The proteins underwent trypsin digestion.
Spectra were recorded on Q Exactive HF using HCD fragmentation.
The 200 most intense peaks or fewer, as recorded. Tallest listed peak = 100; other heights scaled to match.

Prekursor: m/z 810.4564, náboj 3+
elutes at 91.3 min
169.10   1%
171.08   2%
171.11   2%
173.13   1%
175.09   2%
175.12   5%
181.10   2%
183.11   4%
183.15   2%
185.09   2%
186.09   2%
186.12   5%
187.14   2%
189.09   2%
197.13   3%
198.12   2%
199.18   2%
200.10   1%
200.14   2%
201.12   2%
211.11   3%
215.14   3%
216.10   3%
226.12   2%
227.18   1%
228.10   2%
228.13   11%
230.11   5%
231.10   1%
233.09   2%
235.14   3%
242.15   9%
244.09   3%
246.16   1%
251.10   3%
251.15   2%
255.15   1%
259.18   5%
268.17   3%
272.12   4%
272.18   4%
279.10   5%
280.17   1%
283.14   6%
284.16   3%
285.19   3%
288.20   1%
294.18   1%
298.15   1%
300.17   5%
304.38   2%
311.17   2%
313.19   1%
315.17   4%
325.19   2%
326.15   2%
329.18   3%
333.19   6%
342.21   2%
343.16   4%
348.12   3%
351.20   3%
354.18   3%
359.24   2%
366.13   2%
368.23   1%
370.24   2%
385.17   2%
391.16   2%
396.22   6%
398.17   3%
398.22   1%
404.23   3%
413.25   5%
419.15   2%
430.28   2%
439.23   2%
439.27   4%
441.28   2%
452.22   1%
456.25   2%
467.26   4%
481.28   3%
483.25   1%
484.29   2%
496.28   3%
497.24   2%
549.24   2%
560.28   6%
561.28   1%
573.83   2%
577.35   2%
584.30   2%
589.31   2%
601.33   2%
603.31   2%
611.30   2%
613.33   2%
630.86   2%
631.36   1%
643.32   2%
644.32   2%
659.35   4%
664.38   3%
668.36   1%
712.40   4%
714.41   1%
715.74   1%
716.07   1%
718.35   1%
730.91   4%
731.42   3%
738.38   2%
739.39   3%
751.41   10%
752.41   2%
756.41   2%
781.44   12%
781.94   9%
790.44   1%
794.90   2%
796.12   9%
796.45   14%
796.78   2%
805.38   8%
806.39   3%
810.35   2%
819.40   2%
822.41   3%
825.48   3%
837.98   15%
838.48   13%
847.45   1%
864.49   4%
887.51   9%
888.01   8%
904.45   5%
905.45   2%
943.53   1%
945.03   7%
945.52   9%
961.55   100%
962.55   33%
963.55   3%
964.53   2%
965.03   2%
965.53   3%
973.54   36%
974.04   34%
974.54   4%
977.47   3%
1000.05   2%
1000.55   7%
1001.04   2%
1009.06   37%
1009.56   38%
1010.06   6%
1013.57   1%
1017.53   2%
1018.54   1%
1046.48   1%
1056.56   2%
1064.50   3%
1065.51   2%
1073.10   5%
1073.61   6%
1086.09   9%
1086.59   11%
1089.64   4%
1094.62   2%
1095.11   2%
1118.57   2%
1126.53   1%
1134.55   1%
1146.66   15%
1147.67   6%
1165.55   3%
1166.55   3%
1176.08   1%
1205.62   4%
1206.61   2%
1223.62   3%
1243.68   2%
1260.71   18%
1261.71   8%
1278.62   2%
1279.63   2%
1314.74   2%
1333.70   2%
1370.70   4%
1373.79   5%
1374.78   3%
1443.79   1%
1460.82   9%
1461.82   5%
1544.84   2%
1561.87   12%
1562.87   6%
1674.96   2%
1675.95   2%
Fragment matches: int. TS-18 = 171.08 | int. GI = 171.11 | int. SL-28 = 173.13 | y(1) = 175.12 | int. SL-18 = 183.11 | int. GK = 186.12 | int. IT-28 = 187.14 | int. TS = 189.09 | int. IT-18 = 197.13 | b(4)-18^2 = 198.12 | int. LN-28 = 200.14 | int. SL = 201.12 | int. IT = 215.14 | int. LN = 228.13 | b(3) = 242.15 | int. AGD = 244.09 | int. GDV = 272.12 | int. IK(carb) = 285.19 | y(2) = 288.20 | int. K(carb)AG = 300.17 | int. SLN = 315.17 | y(3)-17 = 342.21 | int. AGDV = 343.16 | y(3) = 359.24 | b(4)-17 = 396.22 | b(4) = 413.25 | y(4) = 430.28 | b(5)-17 = 467.26 | y(9)^2 = 481.28 | b(5) = 484.29 | y(11)^2 = 573.83 | y(5) = 577.35 | int. PISSFA = 603.31 | y(12)^2 = 630.86 | y(12)^2 13C = 631.36 | y(6) = 664.38 | y(14)^2 = 730.91 | y(14)^2 13C = 731.42 | b(8)-17 = 738.38 | y(7) = 751.41 | y(7) 13C = 752.41 | y(15)^2 = 781.44 | y(15)^2 13C = 781.94 | y(16)^2 = 837.98 | y(16)^2 13C = 838.48 | y(8) = 864.49 | y(17)^2 = 887.51 | y(17)^2 13C = 888.01 | y(9)-18 = 943.53 | y(18)^2 = 945.03 | y(18)^2 13C = 945.52 | y(9) = 961.55 | y(9) 13C = 962.55 | y(9) 13C2 = 963.55 | y(19)-18^2 = 964.53 | y(19)-18^2 13C = 965.03 | y(19)-18^2 13C2 = 965.53 | y(19)^2 = 973.54 | y(19)^2 13C = 974.04 | y(19)^2 13C2 = 974.54 | y(20)-18^2 = 1000.05 | b(20)^2 = 1000.55 | b(20)^2 13C = 1001.04 | y(20)^2 = 1009.06 | y(20)^2 13C = 1009.56 | y(20)^2 13C2 = 1010.06 | b(11) = 1056.56 | y(21)-17^2 = 1086.09 | y(21)-17^2 13C = 1086.59 | y(10) = 1089.64 | y(21)^2 = 1094.62 | y(11) = 1146.66 | y(11) 13C = 1147.67 | y(12)-17 = 1243.68 | y(12) = 1260.71 | y(12) 13C = 1261.71 | y(13) = 1373.79 | y(13) 13C = 1374.78 | y(14)-17 = 1443.79 | y(14) = 1460.82 | y(14) 13C = 1461.82 | y(15)-17 = 1544.84 | y(15) = 1561.87 | y(15) 13C = 1562.87 | y(16) = 1674.96 | y(16) 13C = 1675.95
Candidate peptides:
1. AGIK(carb)AGDVITSLNGKPISSFAALR (90%)
PTMs: carbamylation on K4 | Precursor error: +1.5 ppm | Share of listed intensity explained: 69% | Bonds covered: 21 of 23 | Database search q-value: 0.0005 | Neutral mass: 2428.347 Da